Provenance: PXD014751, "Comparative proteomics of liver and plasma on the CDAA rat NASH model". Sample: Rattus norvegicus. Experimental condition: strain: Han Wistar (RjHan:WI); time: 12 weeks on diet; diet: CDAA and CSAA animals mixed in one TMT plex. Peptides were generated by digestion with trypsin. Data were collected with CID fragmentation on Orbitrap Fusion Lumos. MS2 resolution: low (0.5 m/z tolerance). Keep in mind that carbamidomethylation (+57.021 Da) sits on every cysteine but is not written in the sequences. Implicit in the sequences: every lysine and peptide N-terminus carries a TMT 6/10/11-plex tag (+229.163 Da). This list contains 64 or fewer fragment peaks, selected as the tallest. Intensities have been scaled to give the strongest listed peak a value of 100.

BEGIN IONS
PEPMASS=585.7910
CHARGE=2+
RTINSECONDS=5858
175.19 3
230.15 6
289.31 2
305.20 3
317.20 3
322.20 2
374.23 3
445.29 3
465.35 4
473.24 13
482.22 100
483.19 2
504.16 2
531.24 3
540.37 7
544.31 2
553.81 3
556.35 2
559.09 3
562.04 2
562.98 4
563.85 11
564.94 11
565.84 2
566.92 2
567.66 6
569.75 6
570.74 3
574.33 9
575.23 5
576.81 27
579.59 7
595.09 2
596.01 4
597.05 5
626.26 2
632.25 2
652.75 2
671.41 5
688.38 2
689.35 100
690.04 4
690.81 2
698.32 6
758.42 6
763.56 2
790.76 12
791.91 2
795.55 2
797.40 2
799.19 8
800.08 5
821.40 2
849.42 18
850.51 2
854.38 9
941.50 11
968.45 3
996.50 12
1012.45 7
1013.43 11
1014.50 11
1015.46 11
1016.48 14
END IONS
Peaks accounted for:
y1	175.19
y2	322.20
y3	482.22
y5	698.32
y7	854.38
b1	317.20
b2	374.23
b3	473.24
b4	574.33
b5	689.35
b6	849.42
b7	996.50
y2-NH3	305.20
b4-H2O	556.35
b5-H2O	671.41
a3	445.29
a7	968.45
precursor-H2O 2+	576.81
y3 iso1	483.19
b6 iso1	850.51
Suggested sequence: SGVTDCFR
Assignment confidence: 99%
PTMs: only the fixed ones; Calculated mass: 1169.5702 Da; Mass error: -2.3 ppm; Bonds covered: 7 of 7; Protein match: Electrogenic aspartate/glutamate antiporter SLC25A13, mitochondrial (Slc25a13, F1LZW6); Position in protein: 561-568; Measured neutral mass: 1169.567 Da; Specificity: one end was not made by the enzyme; Order taken from the database: none